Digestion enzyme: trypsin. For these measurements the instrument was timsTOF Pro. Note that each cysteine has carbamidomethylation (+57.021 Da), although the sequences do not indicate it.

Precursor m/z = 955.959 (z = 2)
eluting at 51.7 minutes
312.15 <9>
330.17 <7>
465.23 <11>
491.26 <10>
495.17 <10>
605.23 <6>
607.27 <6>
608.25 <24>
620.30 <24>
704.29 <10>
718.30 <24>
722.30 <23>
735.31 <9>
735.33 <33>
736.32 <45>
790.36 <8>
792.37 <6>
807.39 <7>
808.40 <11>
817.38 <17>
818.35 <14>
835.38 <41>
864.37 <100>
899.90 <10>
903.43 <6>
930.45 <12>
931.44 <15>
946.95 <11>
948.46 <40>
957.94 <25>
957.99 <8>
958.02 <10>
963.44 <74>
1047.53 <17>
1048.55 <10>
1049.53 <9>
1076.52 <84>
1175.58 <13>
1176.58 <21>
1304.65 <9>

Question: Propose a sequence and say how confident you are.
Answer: LSEYDQVLVEDETTNR, 99%

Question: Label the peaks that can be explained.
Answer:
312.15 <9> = b3-H2O
330.17 <7> = b3
465.23 <11> = ?
491.26 <10> = y4
495.17 <10> = SEYD internal
605.23 <6> = ?
607.27 <6> = ?
608.25 <24> = b5
620.30 <24> = y5
704.29 <10> = ?
718.30 <24> = b6-H2O
722.30 <23> = ?
735.31 <9> = ?
735.33 <33> = y6
736.32 <45> = b6
790.36 <8> = ?
792.37 <6> = ?
807.39 <7> = a7
808.40 <11> = ?
817.38 <17> = b7-H2O
818.35 <14> = b7-NH3
835.38 <41> = b7
864.37 <100> = y7
899.90 <10> = ?
903.43 <6> = ?
930.45 <12> = b8-H2O
931.44 <15> = b8-NH3
946.95 <11> = precursor-H2O^2+
948.46 <40> = b8
957.94 <25> = ?
957.99 <8> = ?
958.02 <10> = ?
963.44 <74> = y8
1047.53 <17> = b9
1048.55 <10> = ?
1049.53 <9> = ?
1076.52 <84> = y9
1175.58 <13> = y10
1176.58 <21> = b10
1304.65 <9> = ?

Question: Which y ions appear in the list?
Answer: y4, y5, y6, y7, y8, y9 and y10.

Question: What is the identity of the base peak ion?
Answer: Peak m/z 864.37 -> y7: the last 7 residues (EDETTNR), charge 1+.